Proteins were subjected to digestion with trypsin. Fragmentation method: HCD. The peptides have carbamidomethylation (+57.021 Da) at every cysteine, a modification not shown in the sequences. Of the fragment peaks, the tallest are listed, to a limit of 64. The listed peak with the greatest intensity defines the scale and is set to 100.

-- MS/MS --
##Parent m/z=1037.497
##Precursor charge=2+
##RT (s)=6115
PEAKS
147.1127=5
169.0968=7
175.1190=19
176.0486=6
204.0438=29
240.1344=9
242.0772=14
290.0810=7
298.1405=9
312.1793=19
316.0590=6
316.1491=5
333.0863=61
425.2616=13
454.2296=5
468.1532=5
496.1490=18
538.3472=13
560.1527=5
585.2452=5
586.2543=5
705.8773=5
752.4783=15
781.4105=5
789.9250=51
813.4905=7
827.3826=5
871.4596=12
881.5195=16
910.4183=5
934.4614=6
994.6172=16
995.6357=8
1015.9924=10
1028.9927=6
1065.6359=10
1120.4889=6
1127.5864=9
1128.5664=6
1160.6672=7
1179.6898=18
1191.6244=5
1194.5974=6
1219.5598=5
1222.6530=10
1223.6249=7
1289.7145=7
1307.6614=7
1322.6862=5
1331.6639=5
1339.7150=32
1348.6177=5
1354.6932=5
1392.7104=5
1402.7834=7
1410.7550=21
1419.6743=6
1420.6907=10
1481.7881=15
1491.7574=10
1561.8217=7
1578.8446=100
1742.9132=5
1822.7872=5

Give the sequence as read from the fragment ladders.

A neutral mass of 2072.979 Da follows from the precursor at m/z 1037.497 with charge 2+.

y ions: C-terminus first, starting mass water plus a proton (19.018):
y1 175.1190: +156.1012 = R
y2 312.1793: +137.0603 = H
y3 425.2616: +113.0823 = L/I
y4 538.3472: +113.0856 = L/I
y6 752.4783: +214.1311 = possibly L/I + T
y7 881.5195: +129.0412 = E
y9 1065.6359: +184.1164 = possibly A + L/I
y10 1179.6898: +114.0539 = N
y11 1339.7150: +160.0252 = C(+57.02)
y12 1410.7550: +71.0400 = A
y13 1481.7881: +71.0331 = A
y14 1578.8446: +97.0565 = P
From the last y ion to the whole peptide (MH+): 495.14 = a gap of unknown composition

b ions, from the N-terminus, starting at a proton (1.007):
b1 204.0438: +203.0365 = C(+57.02) with the terminal +43.01
b2 333.0863: +129.0425 = E
b3 496.1490: +163.0627 = Y

These singly charged ions give only part of the sequence: [+43.0058]-CEYPAACN(184.1164 Da)E(214.1311 Da)LLHR. L stands for leucine or isoleucine, which have the same mass.

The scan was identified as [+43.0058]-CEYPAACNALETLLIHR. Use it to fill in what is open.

The gap of 184.1164 is AL, calculated 184.121.
The gap of 214.1311 is TL, calculated 214.132.
The whole peptide comes to 2072.977 Da, against 2072.979 measured.

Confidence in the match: 0.99
Fragment assignments: [(169.0968, "internal PA"), (175.1190, "y1"), (176.0486, "a1"), (204.0438, "b1"), (240.1344, "internal PAA"), (312.1793, "y2"), (333.0863, "b2"), (425.2616, "y3"), (468.1532, "a3"), (496.1490, "b3"), (538.3472, "y4"), (585.2452, "internal PAACNA"), (705.8773, "y12++"), (752.4783, "y6"), (781.4105, "y14-NH3++"), (789.9250, "y14++"), (871.4596, "y15++"), (881.5195, "y7"), (1028.9927, "parent-NH3++"), (1065.6359, "y9"), (1179.6898, "y10"), (1322.6862, "y11-NH3"), (1339.7150, "y11"), (1410.7550, "y12"), (1481.7881, "y13"), (1561.8217, "y14-NH3"), (1578.8446, "y14")]